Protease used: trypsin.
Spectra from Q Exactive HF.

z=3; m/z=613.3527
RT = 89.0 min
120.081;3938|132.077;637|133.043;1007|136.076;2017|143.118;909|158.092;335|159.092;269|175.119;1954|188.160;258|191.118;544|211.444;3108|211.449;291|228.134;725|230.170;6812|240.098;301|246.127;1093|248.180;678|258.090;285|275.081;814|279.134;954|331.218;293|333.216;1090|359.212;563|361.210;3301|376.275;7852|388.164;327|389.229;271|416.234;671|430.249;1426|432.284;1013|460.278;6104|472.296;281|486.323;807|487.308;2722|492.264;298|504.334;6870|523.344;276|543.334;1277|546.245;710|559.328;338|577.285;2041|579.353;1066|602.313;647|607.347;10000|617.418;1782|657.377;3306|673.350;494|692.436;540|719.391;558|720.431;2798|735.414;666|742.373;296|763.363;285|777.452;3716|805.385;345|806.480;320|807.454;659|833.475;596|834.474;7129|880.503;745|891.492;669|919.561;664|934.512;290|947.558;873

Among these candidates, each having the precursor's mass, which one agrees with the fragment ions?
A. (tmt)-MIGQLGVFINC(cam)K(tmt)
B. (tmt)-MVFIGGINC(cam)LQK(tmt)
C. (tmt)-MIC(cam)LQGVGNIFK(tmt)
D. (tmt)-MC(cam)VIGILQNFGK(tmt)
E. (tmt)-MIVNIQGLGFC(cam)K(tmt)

B, sequence (tmt)-MVFIGGINC(cam)LQK(tmt). Count of matched b and y ions: 2 for A, 12 for B, 3 for C, 2 for D and 2 for E.

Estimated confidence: 99%
Annotation:
mz,ion
607.35,b3
376.28,y1
834.47,b6
504.33,y2
230.17,whole tag
460.28,b2
120.08,Imm-F
777.45,b5
361.21,b1
720.43,b4
487.31,y2-NH3
617.42,y3
333.22,a1
579.35,a3
432.28,a2
133.04,Imm-C(cam)
947.56,b7
275.08,internal NC(cam)
486.32,y2-H2O
228.13,internal IN
891.49,y5
919.56,a7
692.44,a4
388.16,internal INC(cam)
806.48,a6
389.23,y4^2